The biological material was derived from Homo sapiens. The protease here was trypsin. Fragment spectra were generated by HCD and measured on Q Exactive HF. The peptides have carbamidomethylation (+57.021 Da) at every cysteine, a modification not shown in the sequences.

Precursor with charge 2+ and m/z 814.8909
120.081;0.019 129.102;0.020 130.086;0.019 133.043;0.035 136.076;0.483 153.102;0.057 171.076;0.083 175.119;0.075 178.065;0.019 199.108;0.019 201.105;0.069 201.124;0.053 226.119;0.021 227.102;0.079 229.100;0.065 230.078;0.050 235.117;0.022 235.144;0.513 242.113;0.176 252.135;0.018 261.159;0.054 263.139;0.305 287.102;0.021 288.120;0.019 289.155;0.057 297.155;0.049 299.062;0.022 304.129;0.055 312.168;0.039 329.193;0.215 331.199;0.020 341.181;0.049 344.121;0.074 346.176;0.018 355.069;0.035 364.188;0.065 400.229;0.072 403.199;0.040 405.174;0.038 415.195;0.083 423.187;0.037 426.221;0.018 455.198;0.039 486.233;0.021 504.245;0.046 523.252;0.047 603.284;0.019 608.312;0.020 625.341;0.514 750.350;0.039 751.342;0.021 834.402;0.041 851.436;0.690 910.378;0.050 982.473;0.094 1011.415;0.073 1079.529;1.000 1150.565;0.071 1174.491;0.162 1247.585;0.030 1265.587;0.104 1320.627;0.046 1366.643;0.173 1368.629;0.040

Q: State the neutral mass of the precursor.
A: Neutral mass: 1627.767 Da; formula: (m/z − 1.00728) × 2.

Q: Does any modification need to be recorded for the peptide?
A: Yes, specifically formylation on S4.

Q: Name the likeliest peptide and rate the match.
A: YVTS[Formyl]APMPEPQAPGR, 90%

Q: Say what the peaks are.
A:
1079.529	y10
851.436	y8
625.341	y6
235.144	a2
136.076	Imm-Y
263.139	b2
329.193	y3
1366.643	y13
1265.587	y12
982.473	y9
227.102	internal-PE
175.119	y1
400.229	y4
1150.565	y11
201.105	internal-PM-CO
364.188	b3
229.100	internal-PM
201.124	internal-VT
297.155	internal-PQA
523.252	internal-PEPQA
834.402	y8-NH3
312.168	y3-NH3
455.198	internal-PMPE
1247.585	y12-H2O
226.119	internal-PQ
608.312	y6-NH3
199.108	internal-PE-CO
288.120	internal-TS[Formyl]A
426.221	y8 2+
346.176	b3-H2O

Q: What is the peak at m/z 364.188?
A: The signal at m/z 364.188 is annotated b3: the first 3 residues (YVT), charge 1+.

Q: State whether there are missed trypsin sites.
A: None.